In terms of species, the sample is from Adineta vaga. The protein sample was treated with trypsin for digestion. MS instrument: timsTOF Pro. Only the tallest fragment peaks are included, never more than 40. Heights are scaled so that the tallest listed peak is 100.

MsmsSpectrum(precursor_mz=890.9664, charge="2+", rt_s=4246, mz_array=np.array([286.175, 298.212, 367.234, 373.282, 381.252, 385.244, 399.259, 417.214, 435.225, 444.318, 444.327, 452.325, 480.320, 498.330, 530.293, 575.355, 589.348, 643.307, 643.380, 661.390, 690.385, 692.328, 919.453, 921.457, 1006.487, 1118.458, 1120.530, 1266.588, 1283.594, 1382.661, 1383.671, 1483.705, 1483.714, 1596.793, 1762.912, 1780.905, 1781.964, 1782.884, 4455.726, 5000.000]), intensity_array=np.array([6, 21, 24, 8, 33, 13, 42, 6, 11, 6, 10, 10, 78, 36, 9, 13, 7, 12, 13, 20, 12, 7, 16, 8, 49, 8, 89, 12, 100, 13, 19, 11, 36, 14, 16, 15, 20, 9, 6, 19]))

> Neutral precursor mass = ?
The neutral mass is 1779.918 Da, from (m/z − 1.00728) × 2.

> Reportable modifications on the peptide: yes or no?
No, none to report.

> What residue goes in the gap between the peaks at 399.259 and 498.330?
The difference is 99.071, which corresponds to valine (V), residue mass 99.068.

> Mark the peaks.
{"373.28": "y3 +LIK", "444.32": "y4 +A", "575.36": "y5 +M", "690.39": "y6 +D", "919.45": "y8 +ND", "1006.49": "y9 +S", "1120.53": "y10 +N", "1283.59": "y11 +Y", "1382.66": "y12 +V", "1483.71": "y13 +T", "1596.79": "y14 +I", "298.21": "b3 +ALI", "399.26": "b4 +T", "498.33": "b5 +V", "661.39": "b6 +Y", "381.25": "b4-H2O", "480.32": "b5-H2O", "643.38": "b6-H2O", "1780.91": "parent", "1383.67": "y12 isotope"}

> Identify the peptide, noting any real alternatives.
ALITVYNSNDDMALIK 0.99

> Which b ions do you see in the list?
b3, b4, b5 and b6.